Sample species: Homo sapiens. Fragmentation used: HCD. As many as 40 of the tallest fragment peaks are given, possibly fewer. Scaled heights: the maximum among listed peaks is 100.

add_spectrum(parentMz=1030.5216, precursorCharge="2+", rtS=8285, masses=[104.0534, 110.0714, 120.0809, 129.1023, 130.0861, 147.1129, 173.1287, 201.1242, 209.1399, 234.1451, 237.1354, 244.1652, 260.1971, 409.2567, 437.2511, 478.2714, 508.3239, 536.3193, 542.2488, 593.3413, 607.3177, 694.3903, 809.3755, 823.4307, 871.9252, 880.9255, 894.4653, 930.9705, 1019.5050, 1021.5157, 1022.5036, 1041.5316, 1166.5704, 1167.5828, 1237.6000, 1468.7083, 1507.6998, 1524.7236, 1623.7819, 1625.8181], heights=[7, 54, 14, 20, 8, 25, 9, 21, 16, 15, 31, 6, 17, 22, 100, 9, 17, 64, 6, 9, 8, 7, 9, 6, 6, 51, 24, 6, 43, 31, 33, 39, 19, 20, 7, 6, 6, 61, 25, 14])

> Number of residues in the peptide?
19 amino acid residues.

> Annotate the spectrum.
147.1129: y1
260.1971: y2
478.2714: y4
607.3177: y5
809.3755: y7
1019.5050: y9
1166.5704: y10
1237.6000: y11
1524.7236: y14
1623.7819: y15
880.9255: y16²⁺
201.1242: b2
437.2511: b4
536.3193: b5
593.3413: b6
694.3903: b7
823.4307: b8
894.4653: b9
1041.5316: b10
129.1023: y1-H2O
130.0861: y1-NH3
1507.6998: y14-NH3
871.9252: y16-H2O²⁺
173.1287: a2
409.2567: a4
508.3239: a5
1021.5157: parent-H2O²⁺
209.1399: internal-VH-CO
237.1354: internal-VH
542.2488: internal-PISDE
104.0534: imm M
110.0714: imm H
120.0809: imm F
1167.5828: y10+i

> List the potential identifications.
SLVHVGTEAFPISDESMIK
Estimated probability: 99%

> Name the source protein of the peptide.
DNA excision repair protein ERCC-5 (ERCC5, P28715), residues 477 to 495.

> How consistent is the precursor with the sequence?
The calculated value is m/z 1030.5221, and the resulting error is -0.5 ppm.